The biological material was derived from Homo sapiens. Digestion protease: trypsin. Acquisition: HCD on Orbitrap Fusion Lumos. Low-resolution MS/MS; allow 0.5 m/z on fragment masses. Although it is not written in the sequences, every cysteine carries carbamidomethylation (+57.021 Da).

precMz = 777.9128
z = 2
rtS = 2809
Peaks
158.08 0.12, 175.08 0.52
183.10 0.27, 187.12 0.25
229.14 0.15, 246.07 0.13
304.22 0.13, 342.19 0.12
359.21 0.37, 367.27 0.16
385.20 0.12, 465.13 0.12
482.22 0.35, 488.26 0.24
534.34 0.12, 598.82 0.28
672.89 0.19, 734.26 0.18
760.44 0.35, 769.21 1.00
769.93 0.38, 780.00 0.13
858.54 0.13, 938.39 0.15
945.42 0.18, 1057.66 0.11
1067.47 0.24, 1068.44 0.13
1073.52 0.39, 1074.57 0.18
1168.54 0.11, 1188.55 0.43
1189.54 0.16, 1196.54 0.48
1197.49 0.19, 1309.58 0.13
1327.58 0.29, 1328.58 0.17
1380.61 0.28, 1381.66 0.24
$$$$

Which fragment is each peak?
parent-H2O^2+: 769.21
y1: 175.08
b10: 1196.54
y10: 1188.55
y9: 1073.52
y3: 359.21
b4: 482.22
y11-NH3: 1327.58
b12: 1380.61
b10^2+: 598.82
a2: 183.10
b9: 1067.47
b12 13C: 1381.66
y4: 488.26
y11^2+: 672.89
b10 13C: 1197.49
y9 13C: 1074.57
y8: 945.42
y11-NH3 13C: 1328.58
b3: 367.27
y10 13C: 1189.54
y2-NH3: 229.14
b8: 938.39
y7: 858.54
b11: 1309.58
y2: 246.07
b9 13C: 1068.44
b9^2+: 534.34
y1-NH3: 158.08
b4-NH3: 465.13
y3-NH3: 342.19
a10: 1168.54

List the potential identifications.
{"PIRDQSLQEELAR": "very strong"}

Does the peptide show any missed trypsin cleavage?
Missed cleavage count: 1; located after R3.